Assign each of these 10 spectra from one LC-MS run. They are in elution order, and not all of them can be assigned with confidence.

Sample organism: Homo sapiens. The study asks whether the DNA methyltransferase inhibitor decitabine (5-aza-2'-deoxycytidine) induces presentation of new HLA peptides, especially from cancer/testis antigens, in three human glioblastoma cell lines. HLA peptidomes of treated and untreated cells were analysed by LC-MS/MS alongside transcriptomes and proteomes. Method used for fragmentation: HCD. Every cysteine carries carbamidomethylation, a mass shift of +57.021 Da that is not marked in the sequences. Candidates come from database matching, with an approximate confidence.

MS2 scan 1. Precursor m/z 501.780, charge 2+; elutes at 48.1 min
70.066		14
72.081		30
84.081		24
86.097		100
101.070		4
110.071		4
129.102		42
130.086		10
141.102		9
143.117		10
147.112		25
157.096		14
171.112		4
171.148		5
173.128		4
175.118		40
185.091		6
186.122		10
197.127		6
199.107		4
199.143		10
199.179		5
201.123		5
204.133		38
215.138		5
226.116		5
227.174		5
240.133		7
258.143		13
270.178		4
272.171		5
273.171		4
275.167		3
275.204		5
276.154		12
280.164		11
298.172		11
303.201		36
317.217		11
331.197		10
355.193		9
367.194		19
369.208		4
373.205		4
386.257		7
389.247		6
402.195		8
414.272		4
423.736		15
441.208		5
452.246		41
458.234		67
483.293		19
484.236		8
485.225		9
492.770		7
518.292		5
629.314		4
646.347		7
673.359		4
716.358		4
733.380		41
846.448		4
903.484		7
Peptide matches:
- VGISQENKK | almost certain
Modified residues: none
Residues the ladder does not order: none
Peak labels:
70.066		14 ?
72.081		30 Imm-V
84.081		24 Imm-K-NH3
86.097		100 Imm-L/I
101.070		4 Imm-Q
110.071		4 ?
129.102		42 a2
130.086		10 y1-NH3
141.102		9 ?
143.117		10 int. GI-CO
147.112		25 y1
157.096		14 b2
171.112		4 int. GI
171.148		5 ?
173.128		4 int. IS-CO
175.118		40 ?
185.091		6 ?
186.122		10 ?
197.127		6 ?
199.107		4 ?
199.143		10 ?
199.179		5 ?
201.123		5 int. IS
204.133		38 ?
215.138		5 ?
226.116		5 ?
227.174		5 ?
240.133		7 int. GIS-H2O
258.143		13 int. GIS
270.178		4 b3
272.171		5 ?
273.171		4 ?
275.167		3 ?
275.204		5 y2
276.154		12 ?
280.164		11 ?
298.172		11 ?
303.201		36 ?
317.217		11 ?
331.197		10 ?
355.193		9 ?
367.194		19 y6++
369.208		4 ?
373.205		4 ?
386.257		7 ?
389.247		6 y3
402.195		8 ?
414.272		4 ?
423.736		15 y7++
441.208		5 ?
452.246		41 y8++
458.234		67 ?
483.293		19 ?
484.236		8 ?
485.225		9 ?
492.770		7 parent-H2O++
518.292		5 y4
629.314		4 ?
646.347		7 y5
673.359		4 ?
716.358		4 y6-NH3
733.380		41 y6
846.448		4 ?
903.484		7 y8

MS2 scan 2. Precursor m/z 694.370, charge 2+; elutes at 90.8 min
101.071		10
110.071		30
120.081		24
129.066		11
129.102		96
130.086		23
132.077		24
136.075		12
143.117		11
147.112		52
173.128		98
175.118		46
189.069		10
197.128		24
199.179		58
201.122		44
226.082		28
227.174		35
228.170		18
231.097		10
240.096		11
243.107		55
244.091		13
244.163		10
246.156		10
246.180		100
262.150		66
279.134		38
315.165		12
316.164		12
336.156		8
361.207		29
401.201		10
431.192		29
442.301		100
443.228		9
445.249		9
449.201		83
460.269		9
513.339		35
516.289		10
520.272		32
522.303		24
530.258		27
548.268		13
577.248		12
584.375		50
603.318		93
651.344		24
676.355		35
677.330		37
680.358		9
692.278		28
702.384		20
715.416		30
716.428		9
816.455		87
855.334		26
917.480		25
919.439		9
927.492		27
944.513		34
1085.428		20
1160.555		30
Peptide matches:
- TVNQQTMAAPVVK selected as M+1 | highly likely
Modified residues: none
Residues the ladder does not order: T1-V2, P10-V11
Peak labels:
101.071		10 Imm-Q
110.071		30 ?
120.081		24 ?
129.066		11 ?
129.102		96 y1-H2O
130.086		23 y1-NH3
132.077		24 ?
136.075		12 ?
143.117		11 ?
147.112		52 y1
173.128		98 a2
175.118		46 ?
189.069		10 ?
197.128		24 ?
199.179		58 ?
201.122		44 b2
226.082		28 ?
227.174		35 ?
228.170		18 y2-H2O
231.097		10 ?
240.096		11 ?
243.107		55 ?
244.091		13 ?
244.163		10 ?
246.156		10 ?
246.180		100 y2
262.150		66 ?
279.134		38 ?
315.165		12 b3
316.164		12 ?
336.156		8 ?
361.207		29 ?
401.201		10 ?
431.192		29 ?
442.301		100 y4
443.228		9 b4
445.249		9 ?
449.201		83 ?
460.269		9 ?
513.339		35 y5
516.289		10 ?
520.272		32 ?
522.303		24 ?
530.258		27 ?
548.268		13 ?
577.248		12 ?
584.375		50 y6
603.318		93 ?
651.344		24 ?
676.355		35 ?
677.330		37 ?
680.358		9 ?
692.278		28 ?
702.384		20 ?
715.416		30 y7
716.428		9 ?
816.455		87 y8
855.334		26 ?
917.480		25 ?
919.439		9 ?
927.492		27 y9-NH3
944.513		34 y9
1085.428		20 ?
1160.555		30 ?

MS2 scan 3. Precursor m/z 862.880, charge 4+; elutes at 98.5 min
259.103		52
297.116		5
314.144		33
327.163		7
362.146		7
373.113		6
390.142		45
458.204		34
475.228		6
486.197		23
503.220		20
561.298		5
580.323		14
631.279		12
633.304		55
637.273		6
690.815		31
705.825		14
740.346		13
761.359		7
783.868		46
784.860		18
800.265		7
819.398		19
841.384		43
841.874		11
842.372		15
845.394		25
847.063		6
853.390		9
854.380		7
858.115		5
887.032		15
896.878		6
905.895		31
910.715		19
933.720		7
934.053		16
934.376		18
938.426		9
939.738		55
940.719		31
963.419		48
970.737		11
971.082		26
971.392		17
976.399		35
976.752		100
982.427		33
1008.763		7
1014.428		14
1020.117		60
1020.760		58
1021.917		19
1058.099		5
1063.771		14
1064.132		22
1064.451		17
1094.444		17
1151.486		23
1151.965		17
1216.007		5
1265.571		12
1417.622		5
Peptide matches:
- SGNMIQSANDKNFDDEDSVDGNRPSSASSTSSK selected as M+1 | more likely than not
- SGNMIQSANDKN[Deamidated]FDDEDSVDGNRPSSASSTSSK | less likely
Peak labels (top candidate):
259.103		52 b3
297.116		5 ?
314.144		33 ?
327.163		7 ?
362.146		7 a4
373.113		6 b4-NH3
390.142		45 b4
458.204		34 ?
475.228		6 a5
486.197		23 b5-NH3
503.220		20 b5
561.298		5 ?
580.323		14 ?
631.279		12 b6
633.304		55 y13++
637.273		6 ?
690.815		31 y14++
705.825		14 ?
740.346		13 y15++
761.359		7 ?
783.868		46 y16++
784.860		18 ?
800.265		7 ?
819.398		19 ?
841.384		43 y9
841.874		11 ?
842.372		15 ?
845.394		25 ?
847.063		6 ?
853.390		9 ?
854.380		7 ?
858.115		5 parent-H2O++++
887.032		15 y25+++
896.878		6 y18-H2O++
905.895		31 y18++
910.715		19 y26+++
933.720		7 ?
934.053		16 ?
934.376		18 ?
938.426		9 y10
939.738		55 y27+++
940.719		31 ?
963.419		48 y19++
970.737		11 ?
971.082		26 ?
971.392		17 ?
976.399		35 b18-NH3++
976.752		100 ?
982.427		33 y28+++
1008.763		7 ?
1014.428		14 ?
1020.117		60 y29+++
1020.760		58 ?
1021.917		19 ?
1058.099		5 ?
1063.771		14 ?
1064.132		22 ?
1064.451		17 ?
1094.444		17 y21++
1151.486		23 y22++
1151.965		17 ?
1216.007		5 ?
1265.571		12 ?
1417.622		5 b27-H2O++

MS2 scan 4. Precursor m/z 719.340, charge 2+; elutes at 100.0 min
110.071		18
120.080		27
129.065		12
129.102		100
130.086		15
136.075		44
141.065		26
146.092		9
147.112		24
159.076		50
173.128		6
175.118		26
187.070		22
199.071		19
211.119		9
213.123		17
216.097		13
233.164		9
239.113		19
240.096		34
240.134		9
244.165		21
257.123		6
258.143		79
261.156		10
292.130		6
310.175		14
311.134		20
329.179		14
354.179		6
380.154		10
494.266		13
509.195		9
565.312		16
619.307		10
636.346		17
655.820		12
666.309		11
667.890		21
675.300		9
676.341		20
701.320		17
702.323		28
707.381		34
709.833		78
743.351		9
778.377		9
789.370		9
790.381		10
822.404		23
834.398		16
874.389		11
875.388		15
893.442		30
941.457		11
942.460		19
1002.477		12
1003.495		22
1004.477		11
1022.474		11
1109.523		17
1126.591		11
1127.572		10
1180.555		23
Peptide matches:
- QQASEADAAAATFR selected as M+1 | highly likely
Modified residues: none
Residues the ladder does not order: A11-F13
Peak labels:
110.071		18 ?
120.080		27 Imm-F
129.065		12 ?
129.102		100 ?
130.086		15 ?
136.075		44 ?
141.065		26 ?
146.092		9 ?
147.112		24 ?
159.076		50 ?
173.128		6 ?
175.118		26 y1
187.070		22 ?
199.071		19 ?
211.119		9 ?
213.123		17 ?
216.097		13 ?
233.164		9 ?
239.113		19 b2-H2O
240.096		34 b2-NH3
240.134		9 ?
244.165		21 ?
257.123		6 b2
258.143		79 ?
261.156		10 ?
292.130		6 ?
310.175		14 ?
311.134		20 b3-NH3
329.179		14 ?
354.179		6 ?
380.154		10 ?
494.266		13 y4
509.195		9 ?
565.312		16 y5
619.307		10 ?
636.346		17 y6
655.820		12 ?
666.309		11 ?
667.890		21 ?
675.300		9 ?
676.341		20 ?
701.320		17 ?
702.323		28 ?
707.381		34 y7
709.833		78 parent-H2O++
743.351		9 ?
778.377		9 ?
789.370		9 ?
790.381		10 ?
822.404		23 y8
834.398		16 ?
874.389		11 ?
875.388		15 ?
893.442		30 y9
941.457		11 ?
942.460		19 ?
1002.477		12 ?
1003.495		22 ?
1004.477		11 y10-H2O
1022.474		11 y10
1109.523		17 y11
1126.591		11 ?
1127.572		10 ?
1180.555		23 y12

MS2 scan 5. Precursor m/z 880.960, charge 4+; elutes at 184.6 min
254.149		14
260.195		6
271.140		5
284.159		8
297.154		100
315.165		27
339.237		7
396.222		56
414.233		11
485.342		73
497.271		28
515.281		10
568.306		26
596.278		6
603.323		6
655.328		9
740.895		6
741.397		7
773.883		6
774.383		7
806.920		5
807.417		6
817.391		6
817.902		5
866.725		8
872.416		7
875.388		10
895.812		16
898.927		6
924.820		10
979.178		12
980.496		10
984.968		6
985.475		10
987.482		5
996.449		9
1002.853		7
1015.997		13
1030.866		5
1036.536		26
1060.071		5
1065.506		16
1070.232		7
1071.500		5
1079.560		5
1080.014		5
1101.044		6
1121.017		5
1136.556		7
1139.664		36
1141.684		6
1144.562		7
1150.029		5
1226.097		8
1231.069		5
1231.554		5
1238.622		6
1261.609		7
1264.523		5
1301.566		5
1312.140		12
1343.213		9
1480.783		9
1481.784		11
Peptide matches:
- [Carbamyl]-GITVTAYSPLGSPDRPWAKPEDPSLLEDPKIK | highly likely
Modified residues: carbamylation on the N-terminus
Residues the ladder does not order: G1-T3, P9-D14, R15-K19, P20-D22, P23-D28, P29-K30, I31-K32
Peak labels:
254.149		14 ?
260.195		6 y2
271.140		5 ?
284.159		8 ?
297.154		100 b3-H2O
315.165		27 b3
339.237		7 int. PKI
396.222		56 b4-H2O
414.233		11 b4
485.342		73 y4
497.271		28 b5-H2O
515.281		10 b5
568.306		26 b6-H2O
596.278		6 ?
603.323		6 ?
655.328		9 int. PSLLED
740.895		6 y13++
741.397		7 y13++ M+1
773.883		6 ?
774.383		7 ?
806.920		5 ?
807.417		6 ?
817.391		6 ?
817.902		5 ?
866.725		8 ?
872.416		7 ?
875.388		10 ?
895.812		16 y24+++
898.927		6 ?
924.820		10 y25+++
979.178		12 y26+++
980.496		10 ?
984.968		6 ?
985.475		10 ?
987.482		5 ?
996.449		9 ?
1002.853		7 y27+++
1015.997		13 ?
1030.866		5 ?
1036.536		26 y28+++
1060.071		5 y18++
1065.506		16 ?
1070.232		7 ?
1071.500		5 ?
1079.560		5 ?
1080.014		5 ?
1101.044		6 ?
1121.017		5 ?
1136.556		7 ?
1139.664		36 y10
1141.684		6 ?
1144.562		7 ?
1150.029		5 ?
1226.097		8 ?
1231.069		5 ?
1231.554		5 ?
1238.622		6 ?
1261.609		7 ?
1264.523		5 ?
1301.566		5 ?
1312.140		12 ?
1343.213		9 y24++
1480.783		9 y13
1481.784		11 y13 M+1

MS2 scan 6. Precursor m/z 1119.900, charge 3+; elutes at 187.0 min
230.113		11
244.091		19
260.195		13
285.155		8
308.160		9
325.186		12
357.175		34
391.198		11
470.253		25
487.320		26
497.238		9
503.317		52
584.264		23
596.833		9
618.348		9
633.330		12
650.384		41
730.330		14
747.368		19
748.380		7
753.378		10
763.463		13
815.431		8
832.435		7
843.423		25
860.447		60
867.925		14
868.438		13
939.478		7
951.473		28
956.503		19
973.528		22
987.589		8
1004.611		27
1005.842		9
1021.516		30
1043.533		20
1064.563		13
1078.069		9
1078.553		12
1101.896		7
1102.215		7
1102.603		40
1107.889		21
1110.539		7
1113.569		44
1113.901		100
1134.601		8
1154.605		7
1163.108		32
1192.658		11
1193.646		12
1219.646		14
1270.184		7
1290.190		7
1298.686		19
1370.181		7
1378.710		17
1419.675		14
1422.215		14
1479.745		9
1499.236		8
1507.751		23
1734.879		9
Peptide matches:
- QTIGNSCGTIGLIHAVANNQDKLGFEDGSVLK selected as M+1 | highly likely
Modified residues: only the fixed ones
Residues the ladder does not order: Q1-T2, G4-N5, H14-V16, A17-D21, G24-E26, G28-V30, L31-K32
Peak labels:
230.113		11 b2
244.091		19 int. QD
260.195		13 y2
285.155		8 int. IGN
308.160		9 ?
325.186		12 b3-H2O
357.175		34 ?
391.198		11 ?
470.253		25 ?
487.320		26 ?
497.238		9 b5-NH3
503.317		52 y5
584.264		23 b6-NH3
596.833		9 y11++
618.348		9 y6
633.330		12 ?
650.384		41 ?
730.330		14 ?
747.368		19 ?
748.380		7 ?
753.378		10 b15-H2O++
763.463		13 ?
815.431		8 ?
832.435		7 ?
843.423		25 ?
860.447		60 ?
867.925		14 y16++
868.438		13 ?
939.478		7 ?
951.473		28 y9
956.503		19 ?
973.528		22 ?
987.589		8 ?
1004.611		27 ?
1005.842		9 ?
1021.516		30 y19++
1043.533		20 ?
1064.563		13 y10
1078.069		9 y20++
1078.553		12 ?
1101.896		7 ?
1102.215		7 ?
1102.603		40 ?
1107.889		21 ?
1110.539		7 ?
1113.569		44 parent-H2O+++
1113.901		100 parent-NH3+++
1134.601		8 y21++
1154.605		7 y22-NH3++
1163.108		32 y22++
1192.658		11 y11
1193.646		12 ?
1219.646		14 y23++
1270.184		7 y24++
1290.190		7 y25-NH3++
1298.686		19 y25++
1370.181		7 b26++
1378.710		17 y26++
1419.675		14 ?
1422.215		14 y27++
1479.745		9 ?
1499.236		8 y29-NH3++
1507.751		23 y29++
1734.879		9 y16

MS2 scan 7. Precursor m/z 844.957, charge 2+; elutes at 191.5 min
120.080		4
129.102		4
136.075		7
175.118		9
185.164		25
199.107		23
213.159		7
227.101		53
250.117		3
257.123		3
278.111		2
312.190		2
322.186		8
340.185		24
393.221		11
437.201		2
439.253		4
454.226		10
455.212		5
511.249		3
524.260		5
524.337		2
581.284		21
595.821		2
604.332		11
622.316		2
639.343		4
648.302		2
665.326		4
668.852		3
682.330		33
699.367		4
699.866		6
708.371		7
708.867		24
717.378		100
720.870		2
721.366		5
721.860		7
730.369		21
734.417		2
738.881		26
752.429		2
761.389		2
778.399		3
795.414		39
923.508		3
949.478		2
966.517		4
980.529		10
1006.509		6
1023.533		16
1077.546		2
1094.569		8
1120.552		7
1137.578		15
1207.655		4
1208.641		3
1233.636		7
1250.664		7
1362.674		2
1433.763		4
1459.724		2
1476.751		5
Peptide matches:
- VIPELNGK[Carbamyl]LTGMAFR | almost certain
Modified residues: carbamylation on K8
Residues the ladder does not order: V1-I2, P3-E4
Peak labels:
120.080		4 Imm-F
129.102		4 ?
136.075		7 ?
175.118		9 y1
185.164		25 a2
199.107		23 int. PE-CO
213.159		7 b2
227.101		53 int. PE
250.117		3 ?
257.123		3 ?
278.111		2 ?
312.190		2 ?
322.186		8 y2
340.185		24 int. IPE
393.221		11 y3
437.201		2 ?
439.253		4 b4
454.226		10 int. PELN
455.212		5 ?
511.249		3 int. PELNG
524.260		5 y4
524.337		2 ?
581.284		21 y5
595.821		2 ?
604.332		11 ?
622.316		2 ?
639.343		4 ?
648.302		2 ?
665.326		4 ?
668.852		3 ?
682.330		33 y6
699.367		4 ?
699.866		6 ?
708.371		7 ?
708.867		24 ?
717.378		100 ?
720.870		2 ?
721.366		5 ?
721.860		7 ?
730.369		21 y13-NH3++
734.417		2 ?
738.881		26 y13++
752.429		2 ?
761.389		2 ?
778.399		3 ?
795.414		39 y7
923.508		3 ?
949.478		2 y8-NH3
966.517		4 y8
980.529		10 ?
1006.509		6 y9-NH3
1023.533		16 y9
1077.546		2 ?
1094.569		8 ?
1120.552		7 y10-NH3
1137.578		15 y10
1207.655		4 ?
1208.641		3 ?
1233.636		7 y11-NH3
1250.664		7 y11
1362.674		2 y12-NH3
1433.763		4 ?
1459.724		2 y13-NH3
1476.751		5 y13

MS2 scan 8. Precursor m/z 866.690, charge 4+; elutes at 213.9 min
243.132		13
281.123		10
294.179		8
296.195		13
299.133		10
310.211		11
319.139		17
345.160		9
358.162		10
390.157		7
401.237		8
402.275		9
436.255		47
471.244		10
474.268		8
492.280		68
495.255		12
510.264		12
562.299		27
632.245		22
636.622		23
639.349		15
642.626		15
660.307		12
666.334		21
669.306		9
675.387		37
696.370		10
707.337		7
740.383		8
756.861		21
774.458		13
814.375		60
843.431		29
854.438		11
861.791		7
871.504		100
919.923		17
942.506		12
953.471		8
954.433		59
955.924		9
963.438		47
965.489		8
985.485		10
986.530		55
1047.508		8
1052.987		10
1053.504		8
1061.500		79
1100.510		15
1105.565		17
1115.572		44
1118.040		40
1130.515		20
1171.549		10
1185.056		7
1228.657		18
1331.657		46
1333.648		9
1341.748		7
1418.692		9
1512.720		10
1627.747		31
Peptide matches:
- YSALGSHREEPWVDPNSPVLLEDPVLCALAK selected as M+1 | highly likely
Modified residues: only the fixed ones
Residues the ladder does not order: Y1-E10, P11-V13, P15-N16, P18-V19, C27-K31
Peak labels:
243.132		13 int. LE
281.123		10 int. PNS-H2O
294.179		8 ?
296.195		13 ?
299.133		10 int. PNS
310.211		11 int. PVL
319.139		17 ?
345.160		9 int. LCA
358.162		10 int. LED
390.157		7 ?
401.237		8 ?
402.275		9 ?
436.255		47 y8++
471.244		10 int. LLED
474.268		8 ?
492.280		68 ?
495.255		12 int. PNSPV
510.264		12 ?
562.299		27 y5
632.245		22 ?
636.622		23 ?
639.349		15 ?
642.626		15 b17+++
660.307		12 ?
666.334		21 ?
669.306		9 ?
675.387		37 y6
696.370		10 ?
707.337		7 ?
740.383		8 ?
756.861		21 b13++
774.458		13 y7
814.375		60 b14++
843.431		29 ?
854.438		11 ?
861.791		7 ?
871.504		100 y8
919.923		17 b16++
942.506		12 ?
953.471		8 ?
954.433		59 b17-H2O++
955.924		9 ?
963.438		47 b17++
965.489		8 ?
985.485		10 ?
986.530		55 y9
1047.508		8 ?
1052.987		10 b19-NH3++
1053.504		8 ?
1061.500		79 b19++
1100.510		15 ?
1105.565		17 ?
1115.572		44 y10
1118.040		40 b20++
1130.515		20 b10
1171.549		10 ?
1185.056		7 ?
1228.657		18 y11
1331.657		46 ?
1333.648		9 ?
1341.748		7 y12
1418.692		9 ?
1512.720		10 b13
1627.747		31 b14

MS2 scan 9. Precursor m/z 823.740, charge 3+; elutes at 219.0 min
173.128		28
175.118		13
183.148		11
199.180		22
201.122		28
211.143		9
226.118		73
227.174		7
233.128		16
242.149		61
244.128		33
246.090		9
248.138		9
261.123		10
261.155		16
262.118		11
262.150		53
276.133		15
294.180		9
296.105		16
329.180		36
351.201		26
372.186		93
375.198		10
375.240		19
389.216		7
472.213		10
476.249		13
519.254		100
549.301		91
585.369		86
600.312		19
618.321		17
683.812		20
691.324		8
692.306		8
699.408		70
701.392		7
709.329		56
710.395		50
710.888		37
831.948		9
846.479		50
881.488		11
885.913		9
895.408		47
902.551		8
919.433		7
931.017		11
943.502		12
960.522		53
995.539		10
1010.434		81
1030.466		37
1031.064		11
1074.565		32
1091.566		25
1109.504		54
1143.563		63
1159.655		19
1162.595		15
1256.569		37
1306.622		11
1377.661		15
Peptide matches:
- KGWEVVESDLYAMNFNPIISR selected as M+1 | highly likely
Modified residues: none
Residues the ladder does not order: K1-V5, V6-L10, P17-I19
Peak labels:
173.128		28 ?
175.118		13 y1
183.148		11 ?
199.180		22 ?
201.122		28 ?
211.143		9 ?
226.118		73 ?
227.174		7 ?
233.128		16 ?
242.149		61 ?
244.128		33 ?
246.090		9 ?
248.138		9 ?
261.123		10 ?
261.155		16 ?
262.118		11 ?
262.150		53 y2
276.133		15 ?
294.180		9 ?
296.105		16 ?
329.180		36 ?
351.201		26 ?
372.186		93 ?
375.198		10 ?
375.240		19 ?
389.216		7 ?
472.213		10 int. GWEV
476.249		13 ?
519.254		100 ?
549.301		91 ?
585.369		86 y5
600.312		19 b5
618.321		17 ?
683.812		20 ?
691.324		8 ?
692.306		8 ?
699.408		70 y6
701.392		7 ?
709.329		56 ?
710.395		50 ?
710.888		37 ?
831.948		9 ?
846.479		50 y7
881.488		11 ?
885.913		9 ?
895.408		47 ?
902.551		8 ?
919.433		7 ?
931.017		11 ?
943.502		12 y8-NH3
960.522		53 y8
995.539		10 ?
1010.434		81 ?
1030.466		37 ?
1031.064		11 ?
1074.565		32 ?
1091.566		25 y9
1109.504		54 ?
1143.563		63 b10
1159.655		19 ?
1162.595		15 y10
1256.569		37 ?
1306.622		11 b11
1377.661		15 b12

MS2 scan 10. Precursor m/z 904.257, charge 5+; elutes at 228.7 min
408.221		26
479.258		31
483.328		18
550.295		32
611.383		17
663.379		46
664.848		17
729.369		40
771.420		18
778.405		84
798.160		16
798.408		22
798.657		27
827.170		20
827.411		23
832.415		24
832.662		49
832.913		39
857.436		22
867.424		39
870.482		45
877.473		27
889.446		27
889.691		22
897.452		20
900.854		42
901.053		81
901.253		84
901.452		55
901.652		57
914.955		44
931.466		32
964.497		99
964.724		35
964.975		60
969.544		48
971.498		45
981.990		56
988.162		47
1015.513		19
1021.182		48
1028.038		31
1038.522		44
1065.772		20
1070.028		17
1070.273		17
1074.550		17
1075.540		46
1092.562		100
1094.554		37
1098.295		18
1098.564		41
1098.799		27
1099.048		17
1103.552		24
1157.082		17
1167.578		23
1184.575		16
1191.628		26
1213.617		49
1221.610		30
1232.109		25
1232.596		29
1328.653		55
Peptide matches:
- KLQIQCVVEDDKVGTDLLEEEITKFEEHVQSVDIAAFNK | almost certain
Modified residues: only the fixed ones
Residues the ladder does not order: K1-I4, E9-D10, G14-T15, F25-E26, F37-K39
Peak labels:
408.221		26 y3
479.258		31 y4
483.328		18 b4
550.295		32 y5
611.383		17 b5
663.379		46 y6
664.848		17 y12++
729.369		40 y13++
771.420		18 b6
778.405		84 y7
798.160		16 ?
798.408		22 b14-NH3++
798.657		27 ?
827.170		20 ?
827.411		23 ?
832.415		24 ?
832.662		49 ?
832.913		39 ?
857.436		22 b15++
867.424		39 y15++
870.482		45 b7
877.473		27 y8
889.446		27 ?
889.691		22 ?
897.452		20 ?
900.854		42 parent-NH3^5
901.053		81 parent-NH3^5 M+1
901.253		84 parent-NH3^5 M+2
901.452		55 parent-NH3^5 M+3
901.652		57 ?
914.955		44 b16++
931.466		32 y16++
964.497		99 y9
964.724		35 ?
964.975		60 ?
969.544		48 b8
971.498		45 b17++
981.990		56 y17++
988.162		47 y26+++
1015.513		19 ?
1021.182		48 y27+++
1028.038		31 b18++
1038.522		44 ?
1065.772		20 ?
1070.028		17 ?
1070.273		17 ?
1074.550		17 y10-H2O
1075.540		46 y10-NH3
1092.562		100 y10
1094.554		37 y19-NH3++
1098.295		18 ?
1098.564		41 ?
1098.799		27 ?
1099.048		17 ?
1103.552		24 ?
1157.082		17 b20++
1167.578		23 y20++
1184.575		16 ?
1191.628		26 y11
1213.617		49 b10
1221.610		30 b21++
1232.109		25 y21++
1232.596		29 ?
1328.653		55 b11